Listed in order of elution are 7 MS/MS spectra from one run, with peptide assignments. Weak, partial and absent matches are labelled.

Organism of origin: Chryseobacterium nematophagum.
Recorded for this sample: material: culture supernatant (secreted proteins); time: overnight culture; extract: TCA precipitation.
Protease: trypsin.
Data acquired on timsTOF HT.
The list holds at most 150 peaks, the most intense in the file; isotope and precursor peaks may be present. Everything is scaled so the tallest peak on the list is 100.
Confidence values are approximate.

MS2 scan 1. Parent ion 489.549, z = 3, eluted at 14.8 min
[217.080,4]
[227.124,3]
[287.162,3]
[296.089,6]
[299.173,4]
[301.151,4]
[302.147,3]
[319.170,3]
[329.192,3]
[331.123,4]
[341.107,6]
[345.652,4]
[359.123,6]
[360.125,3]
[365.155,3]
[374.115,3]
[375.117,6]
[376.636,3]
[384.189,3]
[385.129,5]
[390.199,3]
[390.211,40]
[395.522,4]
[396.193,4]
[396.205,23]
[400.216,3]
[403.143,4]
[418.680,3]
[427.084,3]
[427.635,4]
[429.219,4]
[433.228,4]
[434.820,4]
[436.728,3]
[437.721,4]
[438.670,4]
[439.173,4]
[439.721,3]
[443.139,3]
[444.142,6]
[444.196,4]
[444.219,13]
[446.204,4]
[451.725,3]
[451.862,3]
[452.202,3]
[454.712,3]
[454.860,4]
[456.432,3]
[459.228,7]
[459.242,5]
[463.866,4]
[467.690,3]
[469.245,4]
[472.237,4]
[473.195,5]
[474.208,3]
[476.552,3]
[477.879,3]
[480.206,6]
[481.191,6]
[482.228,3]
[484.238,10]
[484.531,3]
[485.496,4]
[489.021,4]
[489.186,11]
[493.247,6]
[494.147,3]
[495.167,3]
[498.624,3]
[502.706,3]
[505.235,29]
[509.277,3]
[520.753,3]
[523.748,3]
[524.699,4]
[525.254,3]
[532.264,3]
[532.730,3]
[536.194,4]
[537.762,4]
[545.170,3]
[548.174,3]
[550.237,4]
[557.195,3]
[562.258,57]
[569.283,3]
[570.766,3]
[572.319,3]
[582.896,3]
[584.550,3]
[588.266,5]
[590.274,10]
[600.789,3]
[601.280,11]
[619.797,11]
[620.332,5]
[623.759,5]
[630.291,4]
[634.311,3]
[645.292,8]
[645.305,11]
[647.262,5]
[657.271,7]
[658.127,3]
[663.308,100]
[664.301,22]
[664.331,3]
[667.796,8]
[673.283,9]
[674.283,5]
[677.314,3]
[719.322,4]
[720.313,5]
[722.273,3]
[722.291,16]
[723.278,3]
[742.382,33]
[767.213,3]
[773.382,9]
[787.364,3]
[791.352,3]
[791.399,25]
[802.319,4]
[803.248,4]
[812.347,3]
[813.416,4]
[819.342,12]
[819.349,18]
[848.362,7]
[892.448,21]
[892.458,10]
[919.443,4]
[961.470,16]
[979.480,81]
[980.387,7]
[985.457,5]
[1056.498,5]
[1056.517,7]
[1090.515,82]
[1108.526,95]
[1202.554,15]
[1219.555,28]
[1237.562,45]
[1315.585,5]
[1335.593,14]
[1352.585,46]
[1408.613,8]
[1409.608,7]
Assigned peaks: nothing assigned
Best match: none found

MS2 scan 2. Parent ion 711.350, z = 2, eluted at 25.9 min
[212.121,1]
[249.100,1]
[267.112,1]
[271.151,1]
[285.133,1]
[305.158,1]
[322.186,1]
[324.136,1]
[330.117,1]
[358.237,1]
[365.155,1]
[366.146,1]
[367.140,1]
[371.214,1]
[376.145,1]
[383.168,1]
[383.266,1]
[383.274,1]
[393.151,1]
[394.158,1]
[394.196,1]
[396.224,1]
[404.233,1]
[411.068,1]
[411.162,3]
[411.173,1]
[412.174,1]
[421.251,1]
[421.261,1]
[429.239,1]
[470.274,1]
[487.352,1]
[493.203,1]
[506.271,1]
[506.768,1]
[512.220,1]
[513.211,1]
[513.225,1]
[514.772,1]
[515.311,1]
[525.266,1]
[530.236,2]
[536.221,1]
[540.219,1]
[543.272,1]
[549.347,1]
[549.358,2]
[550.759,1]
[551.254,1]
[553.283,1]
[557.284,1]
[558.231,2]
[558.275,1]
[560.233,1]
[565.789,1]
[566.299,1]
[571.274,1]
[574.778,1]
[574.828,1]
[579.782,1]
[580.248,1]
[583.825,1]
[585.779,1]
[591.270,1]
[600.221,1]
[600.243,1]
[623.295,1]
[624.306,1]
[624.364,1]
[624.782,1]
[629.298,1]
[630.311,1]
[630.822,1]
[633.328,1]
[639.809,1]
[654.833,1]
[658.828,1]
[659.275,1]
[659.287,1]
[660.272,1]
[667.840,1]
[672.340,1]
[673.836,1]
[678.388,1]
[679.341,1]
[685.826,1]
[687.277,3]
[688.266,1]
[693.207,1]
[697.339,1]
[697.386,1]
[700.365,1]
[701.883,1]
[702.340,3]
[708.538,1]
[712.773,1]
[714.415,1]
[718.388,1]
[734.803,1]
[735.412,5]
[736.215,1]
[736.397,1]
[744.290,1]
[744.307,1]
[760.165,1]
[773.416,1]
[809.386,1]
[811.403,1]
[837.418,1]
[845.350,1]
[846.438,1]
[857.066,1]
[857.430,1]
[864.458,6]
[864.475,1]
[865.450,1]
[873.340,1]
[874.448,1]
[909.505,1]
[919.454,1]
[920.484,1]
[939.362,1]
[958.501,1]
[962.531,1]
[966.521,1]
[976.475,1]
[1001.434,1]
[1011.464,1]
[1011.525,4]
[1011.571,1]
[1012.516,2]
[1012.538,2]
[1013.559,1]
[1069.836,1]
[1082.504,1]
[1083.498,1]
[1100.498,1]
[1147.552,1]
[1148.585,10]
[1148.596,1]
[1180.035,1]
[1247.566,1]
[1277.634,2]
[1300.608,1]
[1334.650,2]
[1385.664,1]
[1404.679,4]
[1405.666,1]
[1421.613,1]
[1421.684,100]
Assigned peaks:
y2 +FR	322.186
y5 +IKD	678.388
y7 +AD	864.458
y11	1334.650
y11(2+)	667.840
b6	629.298
b7 +D	744.307
b10(2+) +IKD	550.759
b11 +F	1247.566
b11(2+)	624.306
y2-NH3	305.158
y7-H2O	846.438
y11-H2O(2+)	658.828
b10-H2O	1082.504
prec-H2O(2+)	702.340
b10-H2O 13C	1083.498
Best match: SLQDNADIKDFR
Reliability: low
Other possibilities: -

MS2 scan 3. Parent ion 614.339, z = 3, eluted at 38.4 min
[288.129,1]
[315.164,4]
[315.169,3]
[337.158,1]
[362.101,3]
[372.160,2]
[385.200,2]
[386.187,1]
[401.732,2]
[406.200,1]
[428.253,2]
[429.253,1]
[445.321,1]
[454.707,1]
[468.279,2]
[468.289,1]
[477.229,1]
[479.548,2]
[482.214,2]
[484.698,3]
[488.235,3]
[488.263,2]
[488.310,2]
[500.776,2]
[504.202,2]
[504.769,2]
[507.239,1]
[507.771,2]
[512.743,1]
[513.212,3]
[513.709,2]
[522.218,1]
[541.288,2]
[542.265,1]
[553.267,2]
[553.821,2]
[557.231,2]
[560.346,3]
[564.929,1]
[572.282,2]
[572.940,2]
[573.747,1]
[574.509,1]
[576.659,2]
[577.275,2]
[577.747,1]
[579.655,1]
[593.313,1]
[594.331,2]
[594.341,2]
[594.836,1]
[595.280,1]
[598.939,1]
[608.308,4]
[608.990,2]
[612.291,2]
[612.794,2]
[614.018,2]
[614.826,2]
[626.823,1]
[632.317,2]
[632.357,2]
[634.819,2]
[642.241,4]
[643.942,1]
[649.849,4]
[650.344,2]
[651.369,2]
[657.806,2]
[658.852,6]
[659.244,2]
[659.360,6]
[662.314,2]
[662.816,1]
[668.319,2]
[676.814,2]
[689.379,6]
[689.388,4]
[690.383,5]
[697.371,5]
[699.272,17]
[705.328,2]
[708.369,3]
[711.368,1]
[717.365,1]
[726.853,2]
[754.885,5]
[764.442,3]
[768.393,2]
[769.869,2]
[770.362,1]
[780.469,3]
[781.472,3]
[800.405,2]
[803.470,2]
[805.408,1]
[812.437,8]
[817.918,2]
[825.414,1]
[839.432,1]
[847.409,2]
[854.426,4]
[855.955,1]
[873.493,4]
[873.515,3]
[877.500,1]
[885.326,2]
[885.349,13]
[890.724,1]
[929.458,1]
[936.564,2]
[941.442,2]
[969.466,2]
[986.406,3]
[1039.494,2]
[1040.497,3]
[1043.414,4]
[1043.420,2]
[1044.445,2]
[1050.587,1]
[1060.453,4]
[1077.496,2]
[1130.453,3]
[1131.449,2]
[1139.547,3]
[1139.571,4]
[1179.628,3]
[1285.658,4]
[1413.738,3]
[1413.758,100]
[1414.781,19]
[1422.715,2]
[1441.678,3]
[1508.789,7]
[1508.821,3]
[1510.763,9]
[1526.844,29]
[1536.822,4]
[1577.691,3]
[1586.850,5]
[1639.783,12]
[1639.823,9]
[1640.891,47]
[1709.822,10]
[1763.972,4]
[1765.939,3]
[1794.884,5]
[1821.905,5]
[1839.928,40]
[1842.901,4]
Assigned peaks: nothing assigned
Best match: no peptide assigned

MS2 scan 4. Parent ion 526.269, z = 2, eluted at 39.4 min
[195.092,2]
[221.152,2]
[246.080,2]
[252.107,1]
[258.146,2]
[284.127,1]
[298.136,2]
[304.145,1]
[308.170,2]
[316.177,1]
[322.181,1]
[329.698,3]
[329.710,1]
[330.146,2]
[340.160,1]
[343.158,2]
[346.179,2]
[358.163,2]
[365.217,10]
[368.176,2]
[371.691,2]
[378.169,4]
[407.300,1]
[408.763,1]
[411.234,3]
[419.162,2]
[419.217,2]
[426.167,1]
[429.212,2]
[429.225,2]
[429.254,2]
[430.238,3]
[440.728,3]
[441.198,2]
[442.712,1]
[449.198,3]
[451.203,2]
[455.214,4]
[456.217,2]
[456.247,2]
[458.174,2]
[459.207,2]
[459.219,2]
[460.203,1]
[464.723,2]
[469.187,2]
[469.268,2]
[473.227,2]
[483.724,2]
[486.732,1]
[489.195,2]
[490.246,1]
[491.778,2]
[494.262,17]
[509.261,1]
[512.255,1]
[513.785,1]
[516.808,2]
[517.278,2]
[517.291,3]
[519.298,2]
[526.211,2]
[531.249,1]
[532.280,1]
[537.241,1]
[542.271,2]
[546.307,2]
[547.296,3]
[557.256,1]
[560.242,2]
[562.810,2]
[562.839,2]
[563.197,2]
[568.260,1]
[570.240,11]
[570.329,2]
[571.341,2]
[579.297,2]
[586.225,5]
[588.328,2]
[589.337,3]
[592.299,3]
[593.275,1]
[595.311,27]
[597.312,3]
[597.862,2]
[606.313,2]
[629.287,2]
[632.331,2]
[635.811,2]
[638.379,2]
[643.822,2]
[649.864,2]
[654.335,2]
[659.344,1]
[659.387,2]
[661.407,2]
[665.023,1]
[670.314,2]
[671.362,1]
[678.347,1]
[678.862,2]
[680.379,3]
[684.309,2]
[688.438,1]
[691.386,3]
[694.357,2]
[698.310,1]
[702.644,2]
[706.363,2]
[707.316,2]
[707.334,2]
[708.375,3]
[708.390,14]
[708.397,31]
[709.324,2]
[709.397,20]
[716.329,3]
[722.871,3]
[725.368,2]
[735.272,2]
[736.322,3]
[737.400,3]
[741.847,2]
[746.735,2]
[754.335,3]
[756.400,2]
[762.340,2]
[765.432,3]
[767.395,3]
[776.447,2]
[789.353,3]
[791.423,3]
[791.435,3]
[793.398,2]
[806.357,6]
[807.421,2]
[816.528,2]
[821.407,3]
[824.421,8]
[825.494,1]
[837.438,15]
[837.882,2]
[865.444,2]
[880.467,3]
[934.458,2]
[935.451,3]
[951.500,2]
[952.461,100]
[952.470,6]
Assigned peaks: nothing assigned
Best match: unassigned

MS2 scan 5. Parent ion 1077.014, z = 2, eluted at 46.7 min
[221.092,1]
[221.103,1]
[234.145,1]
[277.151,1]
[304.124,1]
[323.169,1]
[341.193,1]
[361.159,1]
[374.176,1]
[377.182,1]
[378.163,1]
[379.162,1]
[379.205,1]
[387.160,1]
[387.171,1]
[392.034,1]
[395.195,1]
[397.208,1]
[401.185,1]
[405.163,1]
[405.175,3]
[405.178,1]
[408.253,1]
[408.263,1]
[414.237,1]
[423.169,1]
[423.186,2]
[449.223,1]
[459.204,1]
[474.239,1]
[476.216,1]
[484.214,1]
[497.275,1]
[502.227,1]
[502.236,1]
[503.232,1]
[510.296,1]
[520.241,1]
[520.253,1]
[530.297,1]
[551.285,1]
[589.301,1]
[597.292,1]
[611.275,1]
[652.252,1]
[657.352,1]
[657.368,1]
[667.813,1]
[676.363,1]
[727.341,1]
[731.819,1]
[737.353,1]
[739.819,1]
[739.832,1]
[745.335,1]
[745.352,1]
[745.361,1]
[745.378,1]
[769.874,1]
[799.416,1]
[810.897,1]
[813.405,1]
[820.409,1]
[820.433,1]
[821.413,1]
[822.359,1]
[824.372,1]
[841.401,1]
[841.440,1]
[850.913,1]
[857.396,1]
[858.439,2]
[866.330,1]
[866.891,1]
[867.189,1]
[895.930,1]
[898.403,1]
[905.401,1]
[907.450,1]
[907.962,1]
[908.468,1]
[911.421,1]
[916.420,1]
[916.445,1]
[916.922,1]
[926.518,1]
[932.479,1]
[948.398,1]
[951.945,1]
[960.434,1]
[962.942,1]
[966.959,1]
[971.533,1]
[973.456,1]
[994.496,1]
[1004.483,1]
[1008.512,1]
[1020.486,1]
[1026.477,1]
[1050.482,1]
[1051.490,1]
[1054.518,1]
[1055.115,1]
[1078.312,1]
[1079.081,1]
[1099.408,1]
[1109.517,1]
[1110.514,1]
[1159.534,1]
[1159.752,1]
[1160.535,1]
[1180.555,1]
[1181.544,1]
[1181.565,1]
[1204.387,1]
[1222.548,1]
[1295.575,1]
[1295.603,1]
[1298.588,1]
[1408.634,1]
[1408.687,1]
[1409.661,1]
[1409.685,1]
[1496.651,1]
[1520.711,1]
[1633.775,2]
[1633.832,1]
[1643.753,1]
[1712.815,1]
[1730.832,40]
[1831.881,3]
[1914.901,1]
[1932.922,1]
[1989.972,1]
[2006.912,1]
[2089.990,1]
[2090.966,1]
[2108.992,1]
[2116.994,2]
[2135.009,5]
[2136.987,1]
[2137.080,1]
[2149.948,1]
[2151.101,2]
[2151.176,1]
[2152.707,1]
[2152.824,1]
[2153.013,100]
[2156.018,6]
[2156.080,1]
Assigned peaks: nothing assigned
Best match: no confident match

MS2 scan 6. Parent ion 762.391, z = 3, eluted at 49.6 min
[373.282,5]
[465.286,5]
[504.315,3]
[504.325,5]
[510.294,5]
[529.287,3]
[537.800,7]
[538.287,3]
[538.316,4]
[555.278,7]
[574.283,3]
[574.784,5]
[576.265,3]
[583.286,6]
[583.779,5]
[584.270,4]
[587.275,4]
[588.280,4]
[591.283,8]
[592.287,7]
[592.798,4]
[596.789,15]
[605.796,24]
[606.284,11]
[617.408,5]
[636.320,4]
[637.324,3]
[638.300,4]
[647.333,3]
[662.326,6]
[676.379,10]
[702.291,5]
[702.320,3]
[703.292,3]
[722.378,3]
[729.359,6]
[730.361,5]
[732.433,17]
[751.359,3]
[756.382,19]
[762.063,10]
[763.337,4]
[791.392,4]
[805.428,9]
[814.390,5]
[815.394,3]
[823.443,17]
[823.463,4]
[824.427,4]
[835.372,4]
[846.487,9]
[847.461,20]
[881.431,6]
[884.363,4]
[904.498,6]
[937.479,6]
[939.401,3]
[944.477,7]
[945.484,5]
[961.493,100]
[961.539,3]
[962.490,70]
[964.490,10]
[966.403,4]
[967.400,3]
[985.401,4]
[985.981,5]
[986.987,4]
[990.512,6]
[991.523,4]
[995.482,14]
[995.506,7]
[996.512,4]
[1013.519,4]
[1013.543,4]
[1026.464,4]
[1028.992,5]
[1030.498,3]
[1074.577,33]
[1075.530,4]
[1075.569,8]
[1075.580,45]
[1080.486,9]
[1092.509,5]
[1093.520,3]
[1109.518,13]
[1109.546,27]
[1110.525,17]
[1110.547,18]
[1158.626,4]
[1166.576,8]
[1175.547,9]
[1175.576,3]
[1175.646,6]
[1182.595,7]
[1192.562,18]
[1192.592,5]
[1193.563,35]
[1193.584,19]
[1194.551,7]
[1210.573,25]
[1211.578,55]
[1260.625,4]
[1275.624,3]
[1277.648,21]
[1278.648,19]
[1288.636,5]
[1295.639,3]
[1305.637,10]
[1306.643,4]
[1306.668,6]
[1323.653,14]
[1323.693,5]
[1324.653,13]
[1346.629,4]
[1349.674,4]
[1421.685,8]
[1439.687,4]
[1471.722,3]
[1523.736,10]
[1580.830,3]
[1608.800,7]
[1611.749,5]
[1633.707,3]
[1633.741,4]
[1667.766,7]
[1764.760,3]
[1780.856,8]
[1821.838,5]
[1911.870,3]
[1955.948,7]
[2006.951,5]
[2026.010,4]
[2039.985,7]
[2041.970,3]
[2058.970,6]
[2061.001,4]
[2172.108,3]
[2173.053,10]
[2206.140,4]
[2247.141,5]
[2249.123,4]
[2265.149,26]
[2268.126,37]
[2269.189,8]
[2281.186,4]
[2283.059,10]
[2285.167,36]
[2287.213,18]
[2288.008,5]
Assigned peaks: nothing assigned
Best match: no confident match
A peptide near this m/z would explain some peaks: IITHPNFNGNTLDNDIMLIK, 3+, precursor 761.73. Ions: y3 373.282, b4 465.286, y4 504.325, y5 617.408, b6 676.379, y6 732.433, b7 823.443

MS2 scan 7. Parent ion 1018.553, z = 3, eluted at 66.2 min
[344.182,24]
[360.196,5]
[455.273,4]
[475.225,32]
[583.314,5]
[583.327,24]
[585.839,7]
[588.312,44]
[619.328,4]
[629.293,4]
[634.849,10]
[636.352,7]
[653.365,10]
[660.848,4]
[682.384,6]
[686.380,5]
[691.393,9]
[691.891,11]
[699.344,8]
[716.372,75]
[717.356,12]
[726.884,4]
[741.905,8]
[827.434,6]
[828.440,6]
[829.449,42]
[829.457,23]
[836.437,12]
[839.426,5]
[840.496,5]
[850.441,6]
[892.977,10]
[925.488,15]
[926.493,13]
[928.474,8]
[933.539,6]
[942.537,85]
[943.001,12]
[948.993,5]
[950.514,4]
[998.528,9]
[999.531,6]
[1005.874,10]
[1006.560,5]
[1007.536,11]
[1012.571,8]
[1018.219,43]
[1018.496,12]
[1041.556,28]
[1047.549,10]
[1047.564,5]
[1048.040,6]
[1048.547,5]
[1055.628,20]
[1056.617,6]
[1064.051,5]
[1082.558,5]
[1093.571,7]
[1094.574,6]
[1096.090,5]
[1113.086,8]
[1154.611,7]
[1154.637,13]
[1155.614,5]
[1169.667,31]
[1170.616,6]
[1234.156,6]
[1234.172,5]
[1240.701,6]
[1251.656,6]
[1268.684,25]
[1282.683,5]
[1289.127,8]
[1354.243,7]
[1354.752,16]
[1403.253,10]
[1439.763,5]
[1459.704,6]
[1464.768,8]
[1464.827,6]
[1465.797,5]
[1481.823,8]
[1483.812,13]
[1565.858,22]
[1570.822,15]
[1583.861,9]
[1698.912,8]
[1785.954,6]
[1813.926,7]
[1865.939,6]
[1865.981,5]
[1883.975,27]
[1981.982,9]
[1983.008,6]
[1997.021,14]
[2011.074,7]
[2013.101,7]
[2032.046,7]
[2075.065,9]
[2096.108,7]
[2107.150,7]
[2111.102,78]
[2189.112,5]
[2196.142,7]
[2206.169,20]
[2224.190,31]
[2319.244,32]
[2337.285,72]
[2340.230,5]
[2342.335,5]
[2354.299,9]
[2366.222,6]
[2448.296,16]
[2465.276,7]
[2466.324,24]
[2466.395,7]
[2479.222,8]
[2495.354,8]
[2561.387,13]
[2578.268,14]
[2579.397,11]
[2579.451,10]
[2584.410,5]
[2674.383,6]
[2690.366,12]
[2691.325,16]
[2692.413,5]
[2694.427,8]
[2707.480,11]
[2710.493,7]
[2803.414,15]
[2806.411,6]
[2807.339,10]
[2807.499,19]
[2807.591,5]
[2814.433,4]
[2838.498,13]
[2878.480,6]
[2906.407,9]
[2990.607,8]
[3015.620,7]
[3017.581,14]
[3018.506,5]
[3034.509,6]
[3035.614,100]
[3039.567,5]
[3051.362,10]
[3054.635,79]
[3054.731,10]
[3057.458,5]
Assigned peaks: nothing assigned
Best match: unknown